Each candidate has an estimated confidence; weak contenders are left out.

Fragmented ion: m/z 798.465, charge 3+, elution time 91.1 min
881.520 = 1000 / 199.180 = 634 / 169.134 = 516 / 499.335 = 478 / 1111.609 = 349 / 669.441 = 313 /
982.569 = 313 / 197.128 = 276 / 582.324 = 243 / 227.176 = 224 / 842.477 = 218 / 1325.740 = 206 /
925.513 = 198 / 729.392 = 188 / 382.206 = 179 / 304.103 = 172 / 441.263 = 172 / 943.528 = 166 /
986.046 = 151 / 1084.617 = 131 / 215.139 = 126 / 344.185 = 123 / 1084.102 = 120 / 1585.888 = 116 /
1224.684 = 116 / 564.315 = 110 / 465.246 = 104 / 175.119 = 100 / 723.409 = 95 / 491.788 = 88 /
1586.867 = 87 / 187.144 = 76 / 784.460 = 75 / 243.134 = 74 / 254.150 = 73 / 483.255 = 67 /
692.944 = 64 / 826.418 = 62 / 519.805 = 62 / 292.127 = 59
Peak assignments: y1+ = 175.119; y4+ = 499.335; y6+ = 669.441; y7+ = 784.460; y8+ = 881.520; y8++ = 441.263; y9+ = 982.569; y9++ = 491.788; y10+ = 1111.609; y11+ = 1224.684; y12+ = 1325.740; y14+ = 1585.888; y18++ = 986.046; y20++ = 1084.102; b2+ = 227.176; a2+ = 199.180; int PV-CO = 169.134; int IT-CO = 187.144; int PV = 197.128; int IT = 215.139; int IE = 243.134; int PVG = 254.150; int PVGQ = 382.206; int PVGQT = 483.255; int PVGQTV = 582.324
What it could be:
* LLPVGQTVFITIETPDGIPVKR, probability 0.99
Elemental formula: C111H185N27O31
Matched intensity: 77%
Bond coverage: 12 of 21
From protein: Complement C3 (C3, Q2UVX4)
Taxon: Bos taurus

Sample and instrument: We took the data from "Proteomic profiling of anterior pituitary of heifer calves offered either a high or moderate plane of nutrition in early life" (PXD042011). The sample is from Bos taurus. Experimental condition: material: anterior pituitary; time: 21 weeks of age. Proteolytic enzyme: trypsin. The peptide ions were fragmented by HCD; the mass spectrometer was Q Exactive HF.